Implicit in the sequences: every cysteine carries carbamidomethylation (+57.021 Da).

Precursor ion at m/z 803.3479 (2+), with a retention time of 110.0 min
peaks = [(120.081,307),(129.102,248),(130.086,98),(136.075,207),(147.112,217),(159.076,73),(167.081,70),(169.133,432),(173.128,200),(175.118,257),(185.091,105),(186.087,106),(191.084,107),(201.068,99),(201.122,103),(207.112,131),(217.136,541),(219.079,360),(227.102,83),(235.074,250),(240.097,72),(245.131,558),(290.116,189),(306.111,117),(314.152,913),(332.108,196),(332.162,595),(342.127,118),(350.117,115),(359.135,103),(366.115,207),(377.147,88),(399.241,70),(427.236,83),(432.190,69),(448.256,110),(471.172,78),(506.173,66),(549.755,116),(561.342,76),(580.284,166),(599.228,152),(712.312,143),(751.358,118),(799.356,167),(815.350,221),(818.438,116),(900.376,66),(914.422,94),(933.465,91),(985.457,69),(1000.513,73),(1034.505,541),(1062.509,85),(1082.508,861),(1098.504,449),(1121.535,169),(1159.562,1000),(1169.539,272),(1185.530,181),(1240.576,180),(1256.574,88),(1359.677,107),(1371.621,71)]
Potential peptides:
  MSMASPSVGSMFM[Oxidation]AR: 50%
  MSMASPSVGSM[Oxidation]FMAR: 45%
Species: Sparus aurata
Fragment annotation, assuming the first: y1+ = 175.12 | y7+ = 815.35 | y8+ = 914.42 | y10+ = 1098.50 | y10++ = 549.76 | y11+ = 1185.53 | y12+ = 1256.57 | b2+ = 219.08 | b3+ = 350.12 | y7-CH4SO+ = 751.36 | y10-CH4SO+ = 1034.51 | y11-CH4SO+ = 1121.54 | b2-H2O+ = 201.07 | b3-H2O+ = 332.11 | a2+ = 191.08 | imm F = 120.08
Looks chimeric with: IMSIPEDEQIGMLK (2+), giving y1+ = 147.11 | b2+ = 245.13 | b3+ = 332.16 | y4+ = 448.26 | y5+ = 561.34 | y7+ = 818.44 | y8+ = 933.47 | y9+ = 1062.51 | y10+ = 1159.56 | y12+ = 1359.68

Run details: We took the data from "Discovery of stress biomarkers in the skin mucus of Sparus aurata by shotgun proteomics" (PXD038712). Taxonomy: Sparus aurata. Conditions of this sample: material: skin mucus; treatment: repeated net-handling. For digestion, trypsin was used. The instrument was Q Exactive.